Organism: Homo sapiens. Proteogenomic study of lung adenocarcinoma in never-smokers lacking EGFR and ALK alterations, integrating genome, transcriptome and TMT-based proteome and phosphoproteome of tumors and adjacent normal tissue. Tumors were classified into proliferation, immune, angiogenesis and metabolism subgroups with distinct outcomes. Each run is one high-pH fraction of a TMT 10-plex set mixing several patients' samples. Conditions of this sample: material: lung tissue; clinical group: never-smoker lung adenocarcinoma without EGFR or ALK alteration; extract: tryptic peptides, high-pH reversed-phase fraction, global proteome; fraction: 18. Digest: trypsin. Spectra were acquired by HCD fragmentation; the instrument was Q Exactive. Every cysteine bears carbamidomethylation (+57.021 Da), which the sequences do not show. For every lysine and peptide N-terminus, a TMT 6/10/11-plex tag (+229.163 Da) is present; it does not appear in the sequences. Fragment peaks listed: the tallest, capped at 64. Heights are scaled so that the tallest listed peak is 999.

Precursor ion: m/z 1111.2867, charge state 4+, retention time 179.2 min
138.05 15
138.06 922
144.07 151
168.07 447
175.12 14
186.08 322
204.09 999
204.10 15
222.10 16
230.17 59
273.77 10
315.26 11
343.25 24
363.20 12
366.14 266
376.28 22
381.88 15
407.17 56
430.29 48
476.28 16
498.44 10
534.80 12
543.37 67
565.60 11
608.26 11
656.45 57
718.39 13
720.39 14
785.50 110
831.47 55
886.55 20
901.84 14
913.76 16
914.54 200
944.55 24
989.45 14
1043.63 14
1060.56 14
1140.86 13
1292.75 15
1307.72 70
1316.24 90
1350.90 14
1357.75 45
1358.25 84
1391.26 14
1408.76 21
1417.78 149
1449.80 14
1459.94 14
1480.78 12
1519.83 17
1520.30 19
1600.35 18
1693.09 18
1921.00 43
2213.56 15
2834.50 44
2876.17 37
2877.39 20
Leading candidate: LSLLEEPGNGTFTVILNQLTSR with an N-glycan of about 1810 Da, composition not settled, taking the precursor as the M+1 isotope peak
Assignment confidence: probable, 90%
Could also be: -
Neutral mass: 4441.118 Da
Peaks accounted for: HexNAc fragment oxonium 138.06, HexNAc fragment oxonium 144.07, HexNAc-2H2O oxonium 168.07, y1 175.12, HexNAc-H2O oxonium 186.08, HexNAc oxonium 204.09, intact tag 230.17, a1 315.26, b1 343.25, y3 363.20, HexHexNAc oxonium 366.14, b2 430.29, y4 476.28, b3 543.37, b4 656.45, y6 718.39, b5 785.50, y7 831.47, a6 886.55, b6 914.54, y8 944.55, y9 1043.63, Y1++ 1417.78, y13 1449.80, Y3++ 1600.35